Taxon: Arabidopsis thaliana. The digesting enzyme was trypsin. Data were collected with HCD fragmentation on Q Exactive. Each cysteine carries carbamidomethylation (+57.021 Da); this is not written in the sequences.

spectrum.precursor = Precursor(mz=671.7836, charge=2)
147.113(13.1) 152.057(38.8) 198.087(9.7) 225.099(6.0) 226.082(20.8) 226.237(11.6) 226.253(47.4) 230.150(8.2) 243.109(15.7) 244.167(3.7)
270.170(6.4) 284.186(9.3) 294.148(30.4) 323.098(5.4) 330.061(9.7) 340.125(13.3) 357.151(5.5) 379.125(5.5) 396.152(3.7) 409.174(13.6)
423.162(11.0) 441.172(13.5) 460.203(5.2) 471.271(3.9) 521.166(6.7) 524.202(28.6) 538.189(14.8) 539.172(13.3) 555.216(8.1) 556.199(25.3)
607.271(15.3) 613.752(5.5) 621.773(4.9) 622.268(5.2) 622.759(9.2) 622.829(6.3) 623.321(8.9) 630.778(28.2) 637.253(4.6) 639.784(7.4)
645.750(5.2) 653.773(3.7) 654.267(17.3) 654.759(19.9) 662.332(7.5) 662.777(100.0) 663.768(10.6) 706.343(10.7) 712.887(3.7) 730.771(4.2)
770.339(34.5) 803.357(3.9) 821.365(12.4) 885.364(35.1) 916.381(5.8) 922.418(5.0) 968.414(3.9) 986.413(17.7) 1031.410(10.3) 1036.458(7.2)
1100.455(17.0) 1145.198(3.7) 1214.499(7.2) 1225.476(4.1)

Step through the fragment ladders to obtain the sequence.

Charge 2+ and m/z 671.7836 put the neutral mass of the precursor at 1341.553 Da.

From the C-terminus, the y series, with water plus one proton (19.018) as its origin:
y1 147.113: +128.095 = K
y2 294.148: +147.035 = M(+15.99)
y3 409.174: +115.026 = D
y4 524.202: +115.028 = D
y6 770.339: +246.137 = tentatively F + V, order unknown
y7 885.364: +115.025 = D
y8 986.413: +101.049 = T
y9 1100.455: +114.042 = N
y10 1214.499: +114.044 = N
Interval from the last y ion to the full peptide (MH+): 128.06 = Q

b ions: N-terminus first, starting mass one proton (1.007):
b2 243.109: +242.102 = tentatively N + Q, order unknown
b3 357.151: +114.042 = N

Reading, N- to C-terminus: QNNTD<gap 246.137>DDM[+15.9949]K (unresolved stretches are given as masses).

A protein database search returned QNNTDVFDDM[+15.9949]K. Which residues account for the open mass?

Gap 246.137 -> VF (246.137)
The peptide's calculated mass is 1341.551 Da.

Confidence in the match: 99%
Peak assignments: 147.11 -> y1, 294.15 -> y2, 409.17 -> y3, 524.20 -> y4, 770.34 -> y6, 885.36 -> y7, 986.41 -> y8, 1100.46 -> y9, 1214.50 -> y10, 243.11 -> b2, 357.15 -> b3, 230.15 -> y2-CH4SO, 460.20 -> y4-CH4SO, 607.27 -> y5-CH4SO, 706.34 -> y6-CH4SO, 821.37 -> y7-CH4SO, 922.42 -> y8-CH4SO, 1036.46 -> y9-CH4SO, 225.10 -> b2-H2O, 226.08 -> b2-NH3, 340.13 -> b3-NH3, 441.17 -> b4-NH3, 555.22 -> b5-H2O, 556.20 -> b5-NH3, 916.38 -> b8-H2O, 1031.41 -> b9-H2O, 639.78 -> precursor-CH4SO 2+, 662.78 -> precursor-H2O 2+